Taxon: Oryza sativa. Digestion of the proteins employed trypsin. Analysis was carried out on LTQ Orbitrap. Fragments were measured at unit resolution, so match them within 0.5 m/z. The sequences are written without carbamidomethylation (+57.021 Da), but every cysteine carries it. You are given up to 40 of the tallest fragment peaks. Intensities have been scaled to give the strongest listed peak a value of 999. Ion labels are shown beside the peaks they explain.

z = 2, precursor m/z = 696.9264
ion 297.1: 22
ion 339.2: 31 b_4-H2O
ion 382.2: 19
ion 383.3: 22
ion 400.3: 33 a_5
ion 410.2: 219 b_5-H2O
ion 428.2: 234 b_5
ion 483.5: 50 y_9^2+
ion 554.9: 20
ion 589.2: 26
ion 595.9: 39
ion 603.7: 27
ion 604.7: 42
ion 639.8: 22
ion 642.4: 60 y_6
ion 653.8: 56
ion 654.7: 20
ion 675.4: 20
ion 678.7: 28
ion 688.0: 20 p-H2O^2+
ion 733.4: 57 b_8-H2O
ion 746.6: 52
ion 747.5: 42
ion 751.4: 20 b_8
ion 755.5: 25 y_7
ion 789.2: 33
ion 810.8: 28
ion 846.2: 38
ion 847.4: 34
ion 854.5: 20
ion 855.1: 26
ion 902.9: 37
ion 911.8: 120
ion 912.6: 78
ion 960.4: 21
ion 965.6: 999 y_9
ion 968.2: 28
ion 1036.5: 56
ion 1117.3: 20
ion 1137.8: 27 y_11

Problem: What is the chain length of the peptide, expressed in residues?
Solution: 14 residues long.

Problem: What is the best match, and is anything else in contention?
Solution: {"ALATAPIIPVAVEK": 0.99}